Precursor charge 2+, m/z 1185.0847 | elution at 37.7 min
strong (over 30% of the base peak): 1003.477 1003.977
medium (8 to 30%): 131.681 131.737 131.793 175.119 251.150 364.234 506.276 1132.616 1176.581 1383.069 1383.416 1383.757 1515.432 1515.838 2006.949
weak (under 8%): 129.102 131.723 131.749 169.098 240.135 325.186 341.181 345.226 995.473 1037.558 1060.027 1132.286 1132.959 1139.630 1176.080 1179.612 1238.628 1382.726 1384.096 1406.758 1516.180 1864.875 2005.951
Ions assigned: 175.119 (y(1) +R) | 345.226 (y(3) +AV) | 1238.628 (y(11)) | 2005.951 (y(18)) | 1003.477 (y(18)++) | 1060.027 (y(19)++ +I) | 251.150 (b(2) +IH) | 364.234 (b(3) +I) | 2006.949 (b(18)-H2O) | 1003.977 (b(18)-H2O++) | 1176.080 (precursor-H2O++) | 1176.581 (precursor-NH3++)
Peptide call: IHIPPMQQADNLEFFAGDAVR
Certainty: high, 90%
Competing matches: none close
PTMs: none
Monoisotopic mass: 2368.1634 Da
Intensity explained: 54%
Bonds covered: 5 of 20
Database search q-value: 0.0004
Precursor neutral mass: 2368.155 Da

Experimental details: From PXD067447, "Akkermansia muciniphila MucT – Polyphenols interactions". The sample was obtained from Akkermansia muciniphila ATCC BAA-835. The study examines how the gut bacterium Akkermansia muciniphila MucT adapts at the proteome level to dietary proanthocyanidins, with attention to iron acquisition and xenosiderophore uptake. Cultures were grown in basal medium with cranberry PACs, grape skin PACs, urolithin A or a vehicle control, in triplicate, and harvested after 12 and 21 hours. Experimental condition: strain: MucT (ATCC BAA-835); material: cells; medium: basal medium; treatment: vehicle control; time: 12 h. Protein digestion was performed with trypsin. Spectra were acquired by HCD fragmentation; the instrument was Orbitrap Exploris 480.